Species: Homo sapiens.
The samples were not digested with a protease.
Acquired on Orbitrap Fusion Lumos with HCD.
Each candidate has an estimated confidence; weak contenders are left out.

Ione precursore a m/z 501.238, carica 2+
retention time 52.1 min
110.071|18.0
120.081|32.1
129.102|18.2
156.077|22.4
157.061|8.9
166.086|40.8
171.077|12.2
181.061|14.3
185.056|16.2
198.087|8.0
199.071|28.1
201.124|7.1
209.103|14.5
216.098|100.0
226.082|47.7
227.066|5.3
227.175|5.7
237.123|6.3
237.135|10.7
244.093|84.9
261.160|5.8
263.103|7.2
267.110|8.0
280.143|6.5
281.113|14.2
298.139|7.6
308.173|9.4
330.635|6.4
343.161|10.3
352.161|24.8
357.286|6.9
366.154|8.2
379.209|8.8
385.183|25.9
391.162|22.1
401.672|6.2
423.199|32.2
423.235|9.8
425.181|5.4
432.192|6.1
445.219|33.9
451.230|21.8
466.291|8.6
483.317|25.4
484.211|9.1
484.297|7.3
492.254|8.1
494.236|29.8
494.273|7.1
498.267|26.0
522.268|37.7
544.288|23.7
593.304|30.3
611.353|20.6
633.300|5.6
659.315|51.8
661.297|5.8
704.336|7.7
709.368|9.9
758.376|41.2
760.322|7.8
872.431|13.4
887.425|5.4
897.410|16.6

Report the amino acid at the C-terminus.
F, phenylalanine.

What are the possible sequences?
NEVDVHAAF
How sure: 99%

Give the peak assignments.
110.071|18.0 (Imm-H)
120.081|32.1 (Imm-F)
129.102|18.2 (unassigned)
156.077|22.4 (unassigned)
157.061|8.9 (unassigned)
166.086|40.8 (y1)
171.077|12.2 (unassigned)
181.061|14.3 (unassigned)
185.056|16.2 (unassigned)
198.087|8.0 (unassigned)
199.071|28.1 (unassigned)
201.124|7.1 (unassigned)
209.103|14.5 (int HA)
216.098|100.0 (a2)
226.082|47.7 (b2-H2O)
227.066|5.3 (b2-NH3)
227.175|5.7 (unassigned)
237.123|6.3 (y2)
237.135|10.7 (int VH)
244.093|84.9 (b2)
261.160|5.8 (unassigned)
263.103|7.2 (unassigned)
267.110|8.0 (unassigned)
280.143|6.5 (int HAA)
281.113|14.2 (unassigned)
298.139|7.6 (unassigned)
308.173|9.4 (int VHA)
330.635|6.4 (unassigned)
343.161|10.3 (b3)
352.161|24.8 (int DVH)
357.286|6.9 (unassigned)
366.154|8.2 (unassigned)
379.209|8.8 (int VHAA)
385.183|25.9 (unassigned)
391.162|22.1 (unassigned)
401.672|6.2 (unassigned)
423.199|32.2 (int DVHA)
423.235|9.8 (unassigned)
425.181|5.4 (unassigned)
432.192|6.1 (unassigned)
445.219|33.9 (y4)
451.230|21.8 (int VDVH)
466.291|8.6 (unassigned)
483.317|25.4 (unassigned)
484.211|9.1 (unassigned)
484.297|7.3 (unassigned)
492.254|8.1 (unassigned)
494.236|29.8 (unassigned)
494.273|7.1 (unassigned)
498.267|26.0 (unassigned)
522.268|37.7 (unassigned)
544.288|23.7 (y5)
593.304|30.3 (unassigned)
611.353|20.6 (unassigned)
633.300|5.6 (unassigned)
659.315|51.8 (y6)
661.297|5.8 (unassigned)
704.336|7.7 (unassigned)
709.368|9.9 (unassigned)
758.376|41.2 (y7)
760.322|7.8 (unassigned)
872.431|13.4 (unassigned)
887.425|5.4 (y8)
897.410|16.6 (unassigned)